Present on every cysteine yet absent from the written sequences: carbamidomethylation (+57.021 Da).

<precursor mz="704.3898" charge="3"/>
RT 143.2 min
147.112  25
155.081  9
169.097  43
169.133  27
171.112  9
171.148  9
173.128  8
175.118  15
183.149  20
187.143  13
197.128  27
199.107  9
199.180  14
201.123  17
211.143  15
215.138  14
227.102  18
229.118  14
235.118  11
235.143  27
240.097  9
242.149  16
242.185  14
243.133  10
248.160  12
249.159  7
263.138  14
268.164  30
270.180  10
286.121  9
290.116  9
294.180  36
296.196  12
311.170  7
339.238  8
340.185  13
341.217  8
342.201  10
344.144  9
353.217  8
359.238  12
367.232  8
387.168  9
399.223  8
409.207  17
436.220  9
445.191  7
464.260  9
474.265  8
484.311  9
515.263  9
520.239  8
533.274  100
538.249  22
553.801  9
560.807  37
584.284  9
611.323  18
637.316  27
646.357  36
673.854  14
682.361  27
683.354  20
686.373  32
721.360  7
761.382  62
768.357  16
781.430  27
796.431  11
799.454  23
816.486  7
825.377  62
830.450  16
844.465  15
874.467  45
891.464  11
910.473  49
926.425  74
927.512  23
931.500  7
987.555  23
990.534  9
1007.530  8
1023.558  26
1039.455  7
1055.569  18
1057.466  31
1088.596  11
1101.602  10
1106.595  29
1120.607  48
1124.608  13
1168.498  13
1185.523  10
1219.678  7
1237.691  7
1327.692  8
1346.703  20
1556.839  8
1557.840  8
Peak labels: y5 (533.274), y7 (761.382), b8 (910.473), y8 (874.467), y6 (646.357), int LPG (268.164), b10-H2O (1106.595), a2 (235.143), b14-NH3^2+ (781.430), b9 (1023.558), y1 (147.112), y9 (987.555), b6 (683.354), b2 (263.138), b10 (1124.608), y2 (248.160), y10 (1088.596), b7 (796.431), int LID (342.201), int PGM (286.121), b5 (584.284), int PGMT (387.168), int HVLN (464.260), y5-H2O (515.263), y4 (436.220), b10-H2O^2+ (553.801), int GMT (290.116), int LNL (341.217), b11 (1237.691), b11-H2O (1219.678)
Peptide: VYSPHVLNLTLIDLPGMTK [almost certain, 99%]
Modified residues: none | Theoretical neutral mass: 2110.1496 Da | Precursor mass error: -1.0 ppm | Matched intensity: 36% | Bond coverage: 14 of 18 | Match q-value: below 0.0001 | Protein match: Dynamin-2 (DNM2, A0A671YUL6) | Position in protein: 124-142 | Precursor neutral mass: 2110.148 Da
Another precursor seems to contribute: LKLESDLQQMTGMVEDFK (3+, m/z 704.68): b2 (242.185), y2 (294.180), y3 (409.207), b4 (484.311), y4 (538.249), y5 (637.316), b6 (686.373), y6 (768.357), b7 (799.454), y7 (825.377), y8 (926.425), b8 (927.512), b9 (1055.569), y9 (1057.466), y10 (1185.523)

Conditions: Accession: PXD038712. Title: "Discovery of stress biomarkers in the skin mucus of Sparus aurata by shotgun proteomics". In terms of species, the sample is from Sparus aurata. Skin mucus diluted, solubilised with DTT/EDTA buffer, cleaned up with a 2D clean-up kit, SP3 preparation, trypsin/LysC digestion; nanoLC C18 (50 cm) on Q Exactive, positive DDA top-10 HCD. Sample details: material: skin mucus; treatment: hypoxia. Cleaved with trypsin. Which instrument? Q Exactive.